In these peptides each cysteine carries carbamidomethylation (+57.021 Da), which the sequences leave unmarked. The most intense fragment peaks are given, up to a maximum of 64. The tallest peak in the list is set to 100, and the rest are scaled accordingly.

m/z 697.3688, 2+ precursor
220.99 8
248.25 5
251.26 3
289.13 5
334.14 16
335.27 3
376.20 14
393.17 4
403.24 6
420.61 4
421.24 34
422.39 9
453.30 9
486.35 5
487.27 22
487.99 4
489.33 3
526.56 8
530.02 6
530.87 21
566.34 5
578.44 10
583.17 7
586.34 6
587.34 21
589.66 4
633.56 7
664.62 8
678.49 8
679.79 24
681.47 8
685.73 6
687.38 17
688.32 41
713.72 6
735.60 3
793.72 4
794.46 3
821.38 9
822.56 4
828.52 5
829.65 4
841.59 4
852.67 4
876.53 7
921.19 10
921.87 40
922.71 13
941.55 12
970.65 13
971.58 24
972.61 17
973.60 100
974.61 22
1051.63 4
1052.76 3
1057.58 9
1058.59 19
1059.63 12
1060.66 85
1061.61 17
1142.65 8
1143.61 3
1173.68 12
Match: GYISPYFINTSK(+4) - 99%
Formula: C66H92[2H]4N14O19
Precursor error: +0.2 ppm
Backbone bonds with an ion: 7 of 11
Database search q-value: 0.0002
Source protein: 60 kDa heat shock protein, mitochondrial (HSPD1, P10809)
Protein positions: 222-233
Protein's organism: Homo sapiens
Observed mass: 1392.723 Da
Order taken from the database: G1-Y2, N9-K12
Peak assignments:
- 973.60: y8
- 1060.66: y9
- 688.32: precursor-H2O 2+
- 421.24: b4
- 974.61: y8 13C
- 487.27: y8 2+
- 587.34: y10 2+
- 530.87: y9 2+
- 1061.61: y9 13C
- 334.14: b3
- 941.55: b8
- 1173.68: y10
- 578.44: y10-H2O 2+
- 422.39: b4 13C
- 453.30: y4
- 681.47: b6
- 876.53: y7
- 403.24: b4-H2O
- 828.52: b7
- 566.34: y5
- 393.17: a4

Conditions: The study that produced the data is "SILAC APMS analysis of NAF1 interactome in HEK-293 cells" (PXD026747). The analysed material came from Homo sapiens. Affinity purification of GFP-tagged H/ACA RNP proteins (NAF1, NHP2, GAR1) from inducible HEK293 cells with SILAC labelling against control cells without the tagged protein. The aim is to map the interactome and the assembly intermediates of box H/ACA RNPs. Sample details: strain: Flp-In T-REx 293; material: cells; time: 3 h induction. The proteins had been digested by trypsin. Instrument for these spectra: LTQ Orbitrap Elite. Fragment tolerance: 0.5 m/z.